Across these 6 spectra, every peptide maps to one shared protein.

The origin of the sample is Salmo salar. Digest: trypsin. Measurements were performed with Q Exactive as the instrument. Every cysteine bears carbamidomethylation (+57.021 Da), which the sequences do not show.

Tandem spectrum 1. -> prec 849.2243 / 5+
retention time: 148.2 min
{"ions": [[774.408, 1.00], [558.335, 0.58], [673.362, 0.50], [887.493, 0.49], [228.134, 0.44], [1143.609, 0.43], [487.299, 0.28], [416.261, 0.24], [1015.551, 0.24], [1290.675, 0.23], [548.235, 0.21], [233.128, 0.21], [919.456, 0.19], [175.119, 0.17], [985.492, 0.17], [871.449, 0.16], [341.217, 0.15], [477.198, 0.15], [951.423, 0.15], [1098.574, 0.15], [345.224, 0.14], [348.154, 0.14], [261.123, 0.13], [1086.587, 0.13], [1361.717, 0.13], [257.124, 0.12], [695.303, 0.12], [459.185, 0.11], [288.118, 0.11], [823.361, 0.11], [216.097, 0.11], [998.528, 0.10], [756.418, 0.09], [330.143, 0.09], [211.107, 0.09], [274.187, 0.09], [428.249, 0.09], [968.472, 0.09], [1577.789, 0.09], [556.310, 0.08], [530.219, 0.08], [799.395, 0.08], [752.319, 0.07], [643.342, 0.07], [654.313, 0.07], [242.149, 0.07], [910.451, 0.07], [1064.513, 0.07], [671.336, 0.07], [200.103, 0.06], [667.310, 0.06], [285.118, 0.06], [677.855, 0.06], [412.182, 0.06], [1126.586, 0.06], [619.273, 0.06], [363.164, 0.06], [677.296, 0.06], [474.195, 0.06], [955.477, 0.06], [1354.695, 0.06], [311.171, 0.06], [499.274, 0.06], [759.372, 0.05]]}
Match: VQLSQSLDNLQQYAQTTSQSLAPYSEAFGAQLTDAAAAVR
Match confidence: 0.99
Interpreted peaks: 175.119 -> y1, 200.103 -> int(AQ), 211.107 -> b2-NH3, 216.097 -> int(SQ), 228.134 -> b2, 233.128 -> int(PY-CO), 242.149 -> int(QL), 257.124 -> int(QQ), 261.123 -> int(PY), 274.187 -> y2, 288.118 -> int(SEA), 330.143 -> int(PYS-H2O), 341.217 -> b3, 345.224 -> y3, 348.154 -> int(PYS), 363.164 -> int(QYA), 416.261 -> y4, 428.249 -> b4, 477.198 -> int(PYSE), 487.299 -> y5, 499.274 -> y10-H2O++, 548.235 -> int(PYSEA), 556.310 -> b5, 558.335 -> y6, 643.342 -> b6, 673.362 -> y7, 695.303 -> int(PYSEAF), 756.418 -> b7, 774.408 -> y8, 871.449 -> b8, 887.493 -> y9, 910.451 -> y18-H2O++, 919.456 -> y18++, 968.472 -> b9-NH3, 985.492 -> b9, 998.528 -> y10-NH3, 1015.551 -> y10, 1086.587 -> y11, 1098.574 -> b10, 1126.586 -> y12-NH3, 1143.609 -> y12, 1290.675 -> y13, 1354.695 -> b12, 1361.717 -> y14, 1577.789 -> y16

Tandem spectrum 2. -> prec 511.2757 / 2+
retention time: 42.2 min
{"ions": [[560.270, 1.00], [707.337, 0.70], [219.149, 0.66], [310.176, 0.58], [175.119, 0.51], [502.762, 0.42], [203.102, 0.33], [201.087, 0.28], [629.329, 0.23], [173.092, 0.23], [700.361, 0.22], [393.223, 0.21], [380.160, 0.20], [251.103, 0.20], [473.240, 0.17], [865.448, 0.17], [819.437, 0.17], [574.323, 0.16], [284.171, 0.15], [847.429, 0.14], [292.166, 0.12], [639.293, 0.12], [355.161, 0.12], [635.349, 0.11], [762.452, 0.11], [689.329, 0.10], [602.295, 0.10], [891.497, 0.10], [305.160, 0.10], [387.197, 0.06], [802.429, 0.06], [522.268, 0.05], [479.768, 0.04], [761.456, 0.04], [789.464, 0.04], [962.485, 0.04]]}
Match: RTELEAFR
Match confidence: 0.99
Interpreted peaks: 175.119 -> y1, 305.160 -> y2-NH3, 387.197 -> b3, 393.223 -> y3, 502.762 -> precursor-NH3++, 522.268 -> y4, 629.329 -> b5, 635.349 -> y5, 700.361 -> b6, 819.437 -> a7, 847.429 -> b7, 865.448 -> y7

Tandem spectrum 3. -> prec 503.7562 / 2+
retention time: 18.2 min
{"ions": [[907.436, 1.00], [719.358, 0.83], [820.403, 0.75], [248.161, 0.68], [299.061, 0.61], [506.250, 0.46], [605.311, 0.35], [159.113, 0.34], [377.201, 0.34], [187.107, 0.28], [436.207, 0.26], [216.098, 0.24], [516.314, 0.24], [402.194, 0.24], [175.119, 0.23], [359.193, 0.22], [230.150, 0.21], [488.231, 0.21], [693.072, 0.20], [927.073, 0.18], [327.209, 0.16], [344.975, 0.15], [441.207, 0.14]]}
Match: VSTNVEETK
Match confidence: 0.99
Interpreted peaks: 159.113 -> a2, 187.107 -> b2, 216.098 -> int(TN), 230.150 -> y2-H2O, 248.161 -> y2, 359.193 -> y3-H2O, 377.201 -> y3, 402.194 -> b4, 488.231 -> y4-H2O, 506.250 -> y4, 605.311 -> y5, 719.358 -> y6, 820.403 -> y7, 907.436 -> y8

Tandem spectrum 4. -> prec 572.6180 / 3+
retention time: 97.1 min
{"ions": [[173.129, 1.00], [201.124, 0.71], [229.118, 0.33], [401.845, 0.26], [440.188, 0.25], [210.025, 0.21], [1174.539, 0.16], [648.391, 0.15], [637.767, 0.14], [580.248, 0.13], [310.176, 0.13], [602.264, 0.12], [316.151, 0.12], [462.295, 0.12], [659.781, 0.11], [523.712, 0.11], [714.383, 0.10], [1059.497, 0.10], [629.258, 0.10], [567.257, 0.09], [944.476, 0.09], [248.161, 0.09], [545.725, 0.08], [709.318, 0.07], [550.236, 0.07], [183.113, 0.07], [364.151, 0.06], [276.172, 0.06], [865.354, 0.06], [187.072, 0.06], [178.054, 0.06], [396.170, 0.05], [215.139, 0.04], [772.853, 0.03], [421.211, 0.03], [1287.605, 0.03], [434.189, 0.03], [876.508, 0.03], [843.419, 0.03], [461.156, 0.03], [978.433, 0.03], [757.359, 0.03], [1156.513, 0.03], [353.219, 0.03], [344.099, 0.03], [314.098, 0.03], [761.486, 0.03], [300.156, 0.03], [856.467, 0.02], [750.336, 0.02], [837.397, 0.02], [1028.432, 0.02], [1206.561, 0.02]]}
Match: SIDLLDDTEFKEYK
Match confidence: 0.99
Interpreted peaks: 173.129 -> a2, 183.113 -> b2-H2O, 201.124 -> b2, 229.118 -> int(ID), 276.172 -> int(FK), 310.176 -> y2, 316.151 -> b3, 421.211 -> y3-H2O, 714.383 -> y5, 843.419 -> y6, 944.476 -> y7, 1059.497 -> y8, 1156.513 -> y9-H2O, 1174.539 -> y9, 1287.605 -> y10

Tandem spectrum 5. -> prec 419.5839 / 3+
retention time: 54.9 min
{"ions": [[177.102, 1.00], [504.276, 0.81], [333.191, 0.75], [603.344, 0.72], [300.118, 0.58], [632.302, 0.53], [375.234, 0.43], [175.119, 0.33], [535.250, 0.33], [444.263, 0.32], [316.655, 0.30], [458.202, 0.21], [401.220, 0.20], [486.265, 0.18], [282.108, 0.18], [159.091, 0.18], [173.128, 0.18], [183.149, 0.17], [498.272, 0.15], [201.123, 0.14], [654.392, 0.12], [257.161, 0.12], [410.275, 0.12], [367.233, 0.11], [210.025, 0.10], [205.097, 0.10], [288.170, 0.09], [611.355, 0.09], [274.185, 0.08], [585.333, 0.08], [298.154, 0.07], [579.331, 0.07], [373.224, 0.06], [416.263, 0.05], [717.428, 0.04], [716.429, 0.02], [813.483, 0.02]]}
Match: AKLMPIVETVR
Match confidence: 0.99
Interpreted peaks: 175.119 -> y1, 257.161 -> y2-NH3, 274.185 -> y2, 373.224 -> int(KLM), 375.234 -> y3, 444.263 -> b4, 486.265 -> y4-H2O, 504.276 -> y4, 585.333 -> y5-H2O, 603.344 -> y5, 716.429 -> y6, 813.483 -> y7

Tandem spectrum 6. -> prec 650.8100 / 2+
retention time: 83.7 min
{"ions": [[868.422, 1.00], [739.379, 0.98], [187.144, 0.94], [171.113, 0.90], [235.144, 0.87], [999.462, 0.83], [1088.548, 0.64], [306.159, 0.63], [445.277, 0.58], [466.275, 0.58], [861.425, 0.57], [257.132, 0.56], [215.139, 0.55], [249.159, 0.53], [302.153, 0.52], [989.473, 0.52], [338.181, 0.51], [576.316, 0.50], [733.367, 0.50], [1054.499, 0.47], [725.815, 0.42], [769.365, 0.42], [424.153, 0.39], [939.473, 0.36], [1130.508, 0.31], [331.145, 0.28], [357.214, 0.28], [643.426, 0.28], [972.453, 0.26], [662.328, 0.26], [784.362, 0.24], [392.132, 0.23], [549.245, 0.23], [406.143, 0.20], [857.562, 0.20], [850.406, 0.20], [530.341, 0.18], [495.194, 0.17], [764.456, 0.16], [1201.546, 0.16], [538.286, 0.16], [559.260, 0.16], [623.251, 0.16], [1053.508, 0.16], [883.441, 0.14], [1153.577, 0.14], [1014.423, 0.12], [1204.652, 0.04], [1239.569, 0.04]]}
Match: VAMMEYMAQVK
Match confidence: 0.99
Interpreted peaks: 171.113 -> b2, 302.153 -> b3, 331.145 -> int(MAQ), 357.214 -> y3-NH3, 392.132 -> int(MME), 406.143 -> int(MEY-H2O), 424.153 -> int(MEY), 445.277 -> y4, 495.194 -> int(EYMA), 576.316 -> y5, 739.379 -> y6, 850.406 -> y7-H2O, 868.422 -> y7, 999.462 -> y8, 1130.508 -> y9, 1201.546 -> y10

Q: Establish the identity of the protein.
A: Apolipoprotein A-I (APOA1, B5XBH3).

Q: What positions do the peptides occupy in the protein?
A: VAMMEYMAQVK (34-44), SIDLLDDTEFKEYK (50-63), VQLSQSLDNLQQYAQTTSQSLAPYSEAFGAQLTDAAAAVR (64-103), RTELEAFR (151-158), VSTNVEETK (172-180), AKLMPIVETVR (181-191).

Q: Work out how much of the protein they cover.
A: They cover 35% of the protein, 93 of its 262 residues.